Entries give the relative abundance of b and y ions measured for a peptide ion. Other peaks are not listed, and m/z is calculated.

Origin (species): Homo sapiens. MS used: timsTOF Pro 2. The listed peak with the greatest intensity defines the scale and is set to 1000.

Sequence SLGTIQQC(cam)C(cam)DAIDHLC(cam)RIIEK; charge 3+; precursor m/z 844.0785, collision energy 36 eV
258.1448 751 = b3
276.1554 526 = y2
359.1925 589 = b4
472.2766 908 = b5
502.3235 185 = y4
534.8028 751 = y8^2
600.3351 405 = b6
648.8583 237 = y10^2
658.4246 491 = y5
684.3768 116 = y11^2
728.3937 202 = b7
741.8903 751 = y12^2
821.9056 515 = y13^2
888.4244 474 = b8
901.9210 1000 = y14^2
931.5394 405 = y7
936.9055 283 = b16^2
965.9503 457 = y15^2
1029.9795 937 = y16^2
1068.5983 457 = y8
1071.4980 538 = b18^2
1086.5216 601 = y17^2
1128.0402 578 = b19^2
1137.0454 751 = y18^2
1165.5562 965 = y19^2
1462.6301 237 = b13
1642.8040 179 = y13

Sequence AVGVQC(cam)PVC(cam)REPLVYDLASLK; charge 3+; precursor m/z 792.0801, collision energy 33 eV
327.2027 711 = b4
455.2613 846 = b5
531.3501 570 = y5
559.8264 731 = y10^2
564.2761 711 = b10^2
615.2919 826 = b6
628.7974 805 = b11^2
646.3770 443 = y6
702.3983 1000 = y12^2
733.8658 638 = b13^2
782.4136 953 = y13^2
809.4404 376 = y7
811.4131 456 = b8
880.4742 665 = y15^2
908.5088 645 = y8
960.4895 631 = y16^2
1024.5188 953 = y17^2
1074.0530 564 = y18^2
1102.5637 946 = y19^2
1118.6456 362 = y10
1256.5874 483 = b11

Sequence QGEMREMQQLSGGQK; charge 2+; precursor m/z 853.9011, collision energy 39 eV
389.2143 832 = y4
476.2463 594 = y5
862.3546 1000 = b7
1118.4718 564 = b9
1261.6317 911 = y11
1318.5879 267 = b11
1432.6307 564 = b13

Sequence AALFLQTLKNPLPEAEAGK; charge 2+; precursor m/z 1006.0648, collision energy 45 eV
275.1714 1000 = y3
403.2340 406 = b4
475.2511 308 = y5
701.3464 203 = y7
745.4243 752 = b7
858.5084 654 = b8
911.4833 361 = y9
986.6033 165 = b9
1025.5262 556 = y10
1266.7052 459 = y12
1310.7831 75 = b12
1367.7529 338 = y13

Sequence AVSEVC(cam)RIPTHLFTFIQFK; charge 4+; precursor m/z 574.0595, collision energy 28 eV
392.2236 987 = y6^2
590.8293 546 = y9^2
682.3612 513 = b12^2
682.3923 382 = y5
689.8795 855 = y11^2
746.4216 145 = y12^2
755.8954 454 = b13^2
783.4399 1000 = y6
930.5084 737 = y7
1043.5924 480 = y8
1113.5721 493 = b10

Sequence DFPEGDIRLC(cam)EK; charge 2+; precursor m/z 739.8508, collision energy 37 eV
276.1554 697 = y2
436.1860 742 = y3
549.2701 910 = y4
705.3712 641 = y5
930.4316 966 = b8
1119.5463 933 = y9
1216.5990 1000 = y10

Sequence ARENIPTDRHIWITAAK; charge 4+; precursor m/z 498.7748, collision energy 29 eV
218.1499 99 = y2
228.1455 100 = b2
252.1630 246 = y5^2
289.1870 44 = y3
357.1881 124 = b3
390.2347 333 = y4
449.2249 129 = b8^2
470.2742 532 = y8^2
471.2310 1000 = b4
503.3188 107 = y5
527.2755 336 = b9^2
548.3247 107 = y9^2
584.3151 179 = b5
595.8049 231 = b10^2
605.8382 132 = y10^2
652.3469 325 = b11^2
656.3621 368 = y11^2
681.3679 87 = b6
689.3981 235 = y6
704.8884 963 = y12^2
745.3866 233 = b12^2
782.4155 74 = b7
801.9286 151 = b13^2
852.4525 29 = b14^2
887.9710 107 = b15^2
897.4424 174 = b8
923.4896 130 = b16^2
939.5411 94 = y8
1053.5436 92 = b9
1095.6422 141 = y9
1311.7168 26 = y11

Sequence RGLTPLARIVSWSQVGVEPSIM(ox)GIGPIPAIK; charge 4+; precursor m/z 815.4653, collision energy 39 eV
428.2616 345 = b4
428.2867 699 = y4
489.8140 545 = b9^2
563.3386 854 = y11^2
582.8642 533 = b11^2
638.4236 378 = y6
655.3810 354 = y13^2
695.4451 468 = y7
719.4199 313 = b13^2
719.9023 756 = y14^2
769.4365 350 = y15^2
783.4492 565 = b14^2
808.5291 272 = y8
832.9834 358 = b15^2
861.4941 313 = b16^2
865.5366 382 = b8
865.5505 370 = y9
911.0283 512 = b17^2
911.5108 415 = y18^2
975.5496 1000 = b18^2
1012.5859 350 = y10
1067.5920 329 = b20^2
1091.5825 354 = y21^2
1124.1340 423 = b21^2
1125.6700 297 = y11
1197.6517 260 = b22^2
1197.6587 179 = y23^2
1226.1625 447 = b23^2
1282.7045 350 = b24^2
1309.7549 110 = y13
1311.2152 252 = b25^2
1438.7974 211 = y14